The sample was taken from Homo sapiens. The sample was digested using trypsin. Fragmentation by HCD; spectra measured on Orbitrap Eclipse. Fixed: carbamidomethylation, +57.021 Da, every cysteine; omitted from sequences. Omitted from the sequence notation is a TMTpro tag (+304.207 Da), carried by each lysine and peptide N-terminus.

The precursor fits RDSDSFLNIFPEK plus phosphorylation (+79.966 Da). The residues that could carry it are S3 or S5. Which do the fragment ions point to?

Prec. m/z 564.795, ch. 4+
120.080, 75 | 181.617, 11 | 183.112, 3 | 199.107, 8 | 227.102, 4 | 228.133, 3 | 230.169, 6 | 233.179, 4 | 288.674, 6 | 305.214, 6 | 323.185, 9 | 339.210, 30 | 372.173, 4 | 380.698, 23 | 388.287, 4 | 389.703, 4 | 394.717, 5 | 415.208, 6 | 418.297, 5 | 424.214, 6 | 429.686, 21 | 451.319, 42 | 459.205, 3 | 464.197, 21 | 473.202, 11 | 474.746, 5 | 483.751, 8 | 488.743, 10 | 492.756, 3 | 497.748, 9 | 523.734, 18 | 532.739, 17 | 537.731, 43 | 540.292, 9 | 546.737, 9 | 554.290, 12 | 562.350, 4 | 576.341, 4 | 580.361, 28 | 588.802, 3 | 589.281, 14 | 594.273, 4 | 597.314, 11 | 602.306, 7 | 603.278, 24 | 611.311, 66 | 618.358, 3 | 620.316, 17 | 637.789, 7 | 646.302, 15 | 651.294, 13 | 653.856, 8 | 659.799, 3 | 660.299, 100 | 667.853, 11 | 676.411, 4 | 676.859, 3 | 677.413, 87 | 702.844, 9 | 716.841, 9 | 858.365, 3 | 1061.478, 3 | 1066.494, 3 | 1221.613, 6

Localization to S3 is in line with b(3)++ at 372.173, b(4)++ at 429.686 and b(4) at 858.365; localization to S5 is not. S3 is the modified position, so the peptide reads RDS[Phospho]DSFLNIFPEK.

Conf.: high, 99%
Peak annotations: 120.080 = F immonium | 199.107 = int. PE-CO | 227.102 = int. PE | 228.133 = int. LN | 288.674 = b(2)++ | 305.214 = whole tag | 323.185 = b(3)-H3PO4++ | 339.210 = y(3)++ | 372.173 = b(3)++ | 380.698 = b(4)-H3PO4++ | 424.214 = b(5)-H3PO4++ | 429.686 = b(4)++ | 451.319 = y(1) | 464.197 = b(5)-H2O++ | 473.202 = b(5)++ | 497.748 = b(6)-H3PO4++ | 537.731 = b(6)-H2O++ | 546.737 = b(6)++ | 554.290 = b(7)-H3PO4++ | 562.350 = y(2)-H2O | 576.341 = b(2) | 580.361 = y(2) | 594.273 = b(7)-H2O++ | 603.278 = b(7)++ | 611.311 = b(8)-H3PO4++ | 651.294 = b(8)-H2O++ | 660.299 = b(8)++ | 667.853 = b(9)-H3PO4++ | 677.413 = y(3) | 716.841 = b(9)++ | 858.365 = b(4) | 1221.613 = b(8)-H3PO4